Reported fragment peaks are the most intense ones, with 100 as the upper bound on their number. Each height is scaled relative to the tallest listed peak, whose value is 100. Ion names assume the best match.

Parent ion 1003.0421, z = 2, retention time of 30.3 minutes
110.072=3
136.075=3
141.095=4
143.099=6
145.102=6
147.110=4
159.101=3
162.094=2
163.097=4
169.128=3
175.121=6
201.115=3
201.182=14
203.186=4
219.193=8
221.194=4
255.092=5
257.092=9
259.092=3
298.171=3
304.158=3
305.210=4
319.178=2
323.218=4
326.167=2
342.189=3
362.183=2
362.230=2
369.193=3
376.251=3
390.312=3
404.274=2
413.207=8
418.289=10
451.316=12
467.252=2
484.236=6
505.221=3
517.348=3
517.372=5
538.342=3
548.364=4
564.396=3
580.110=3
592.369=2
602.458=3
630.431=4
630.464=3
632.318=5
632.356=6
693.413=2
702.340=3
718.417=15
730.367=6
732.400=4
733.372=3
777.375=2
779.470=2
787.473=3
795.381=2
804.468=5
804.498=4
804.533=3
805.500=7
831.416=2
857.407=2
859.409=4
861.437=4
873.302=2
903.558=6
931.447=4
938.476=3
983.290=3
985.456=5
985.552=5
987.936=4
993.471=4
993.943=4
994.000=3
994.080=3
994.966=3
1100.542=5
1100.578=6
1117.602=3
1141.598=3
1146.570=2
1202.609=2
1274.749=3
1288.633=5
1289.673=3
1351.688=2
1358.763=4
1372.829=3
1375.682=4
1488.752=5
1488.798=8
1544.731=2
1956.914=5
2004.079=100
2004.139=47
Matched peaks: 175.121 y1, 304.158 y2, 732.400 y6, 861.437 y7, 1100.542 y10, 1288.633 y12, 1375.682 y13, 1488.752 y14, 418.289 b1, 517.372 b2, 804.498 b5, 602.458 a3, 305.210 intact tag
Plausible peptides:
1. [iTRAQ8plex]-LVLSSTPAAELSVEER	probable
Modified residues: an iTRAQ 8-plex tag on the N-terminus; Monoisotopic mass: 2004.1046 Da; Mass error: -17.4 ppm; Intensity explained: 11%; Residues whose order the peaks leave open: P7-A9, L11-E14

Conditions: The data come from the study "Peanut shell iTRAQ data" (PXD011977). The sample was taken from Arachis hypogaea. Experimental condition: run type: fraction series; material: shell; extract: high-pH reversed-phase peptide fraction; itraq channels: mixed treatment conditions. Proteolytic enzyme: trypsin. Instrument: TripleTOF 5600.